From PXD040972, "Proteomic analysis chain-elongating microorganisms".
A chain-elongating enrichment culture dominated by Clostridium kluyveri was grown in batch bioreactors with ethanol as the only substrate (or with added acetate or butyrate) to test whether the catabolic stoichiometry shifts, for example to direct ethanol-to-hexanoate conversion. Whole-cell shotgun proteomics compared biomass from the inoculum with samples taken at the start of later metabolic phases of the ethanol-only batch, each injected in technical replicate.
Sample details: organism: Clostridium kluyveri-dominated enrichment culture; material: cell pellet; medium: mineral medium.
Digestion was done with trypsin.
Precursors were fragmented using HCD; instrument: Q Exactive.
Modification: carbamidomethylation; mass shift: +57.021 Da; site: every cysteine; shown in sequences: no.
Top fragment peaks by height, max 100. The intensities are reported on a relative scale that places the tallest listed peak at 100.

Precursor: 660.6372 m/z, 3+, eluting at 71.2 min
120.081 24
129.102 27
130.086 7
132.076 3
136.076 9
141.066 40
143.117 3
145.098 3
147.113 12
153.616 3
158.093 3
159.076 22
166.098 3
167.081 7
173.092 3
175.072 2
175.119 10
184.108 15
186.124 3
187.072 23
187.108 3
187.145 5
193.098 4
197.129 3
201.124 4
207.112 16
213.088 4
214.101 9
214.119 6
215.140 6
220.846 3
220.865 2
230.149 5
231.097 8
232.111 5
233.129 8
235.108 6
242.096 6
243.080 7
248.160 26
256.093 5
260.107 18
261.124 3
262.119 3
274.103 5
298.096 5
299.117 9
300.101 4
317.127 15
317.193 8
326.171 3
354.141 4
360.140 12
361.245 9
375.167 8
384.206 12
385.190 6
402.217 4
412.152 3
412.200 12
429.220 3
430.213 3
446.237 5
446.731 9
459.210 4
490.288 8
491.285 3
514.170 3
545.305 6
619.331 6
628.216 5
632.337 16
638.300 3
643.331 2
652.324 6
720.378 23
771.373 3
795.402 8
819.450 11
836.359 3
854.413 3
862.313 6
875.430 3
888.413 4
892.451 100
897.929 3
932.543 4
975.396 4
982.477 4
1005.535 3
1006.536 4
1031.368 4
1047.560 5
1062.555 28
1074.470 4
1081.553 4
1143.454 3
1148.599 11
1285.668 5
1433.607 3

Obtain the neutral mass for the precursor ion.
Evaluating 3 × (m/z − 1.00728) gives 1978.890 Da.

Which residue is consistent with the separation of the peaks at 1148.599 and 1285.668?
Observed difference: 137.069. Matching residue: histidine (H). Residue mass: 137.059.

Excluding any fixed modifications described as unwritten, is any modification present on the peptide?
None.

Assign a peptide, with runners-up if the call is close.
ADSFNCHTDIVTEEITK, probability 0.99

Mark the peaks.
120.081 (immonium F); 129.102 (y1-H2O); 130.086 (y1-NH3); 147.113 (y1); 159.076 (a2); 187.072 (b2); 230.149 (y2-H2O); 248.160 (y2); 256.093 (b3-H2O); 274.103 (b3); 354.141 (HTD internal); 360.140 (TEE internal); 361.245 (y3); 459.210 (VTEE internal); 490.288 (y4); 514.170 (CHTD internal); 619.331 (y5); 643.331 (y11++); 720.378 (y6); 771.373 (y13-H2O++); 819.450 (y7); 888.413 (y15-H2O++); 1047.560 (y9); 1143.454 (b10-H2O); 1148.599 (y10); 1285.668 (y11)

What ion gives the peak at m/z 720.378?
Ion y6 is the peak at m/z 720.378: the last 6 residues (TEEITK), charge 1+.